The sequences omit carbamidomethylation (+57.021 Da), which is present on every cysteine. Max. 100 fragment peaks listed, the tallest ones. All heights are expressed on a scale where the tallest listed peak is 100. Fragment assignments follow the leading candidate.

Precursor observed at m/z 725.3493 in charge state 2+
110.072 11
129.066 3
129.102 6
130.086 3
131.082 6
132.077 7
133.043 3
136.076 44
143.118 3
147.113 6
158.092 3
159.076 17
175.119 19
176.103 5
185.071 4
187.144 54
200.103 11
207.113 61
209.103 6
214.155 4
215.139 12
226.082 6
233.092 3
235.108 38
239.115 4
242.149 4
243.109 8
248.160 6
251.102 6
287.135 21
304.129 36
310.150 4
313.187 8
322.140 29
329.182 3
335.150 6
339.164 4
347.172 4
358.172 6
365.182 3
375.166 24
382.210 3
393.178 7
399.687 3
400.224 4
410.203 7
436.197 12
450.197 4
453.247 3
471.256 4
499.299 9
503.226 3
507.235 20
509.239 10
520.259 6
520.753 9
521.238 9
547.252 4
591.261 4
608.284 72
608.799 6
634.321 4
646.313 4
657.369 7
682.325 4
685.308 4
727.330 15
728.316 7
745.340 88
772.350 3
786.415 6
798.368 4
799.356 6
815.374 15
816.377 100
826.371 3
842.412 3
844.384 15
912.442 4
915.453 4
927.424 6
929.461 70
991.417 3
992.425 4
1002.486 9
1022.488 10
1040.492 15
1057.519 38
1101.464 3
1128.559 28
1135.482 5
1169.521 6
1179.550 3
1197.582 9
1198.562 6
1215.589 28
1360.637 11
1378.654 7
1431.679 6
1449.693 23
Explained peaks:
175.119 y1 +R
335.150 y2 +C
436.197 y3 +T
507.235 y4 +A
608.284 y5 +T
745.340 y6 +H
816.377 y7 +A
929.461 y8 +L
1057.519 y9 +Q
1128.559 y10 +A
1215.589 y11 +S
1378.654 y12 +Y
235.108 b2 +AY
322.140 b3 +S
393.178 b4 +A
521.238 b5 +Q
634.321 b6 +L
842.412 b8 +AH
158.092 y1-NH3
591.261 y5-NH3
727.330 y6-H2O
728.316 y6-NH3
798.368 y7-H2O
799.356 y7-NH3
399.687 y7-H2O(2+)
912.442 y8-NH3
1040.492 y9-NH3
520.259 y9-H2O(2+)
520.753 y9-NH3(2+)
1197.582 y11-H2O
1198.562 y11-NH3
1360.637 y12-H2O
304.129 b3-H2O
375.166 b4-H2O
503.226 b5-H2O
207.113 a2
365.182 a4
1449.693 precursor
131.082 int SA-CO
159.076 int SA
200.103 int AQ
209.103 int AH
214.155 int QL-CO
233.092 int YS-H2O
239.115 int HT
242.149 int QL
251.102 int YS
287.135 int SAQ
310.150 int AHT
313.187 int AQL
450.197 int YSAQ
110.072 imm(H)
133.043 imm(C(cam))
136.076 imm(Y)
Sequence: AYSAQLAHTATCR
Chance of being right: 0.99
Mods: only the fixed ones; Formula: C60H96N20O20S; Mass error: +0.7 ppm; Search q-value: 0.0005; Neutral mass: 1448.684 Da; Order not shown by the fragments: none

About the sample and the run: Organisms in this study: Spodoptera frugiperda and Trichoplusia ni. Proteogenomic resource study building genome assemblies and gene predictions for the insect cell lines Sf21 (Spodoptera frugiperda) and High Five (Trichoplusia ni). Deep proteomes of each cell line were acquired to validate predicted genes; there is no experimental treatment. Digest: trypsin. Where isotope peaks gave a fragment's charge, it was converted to its singly charged m/z.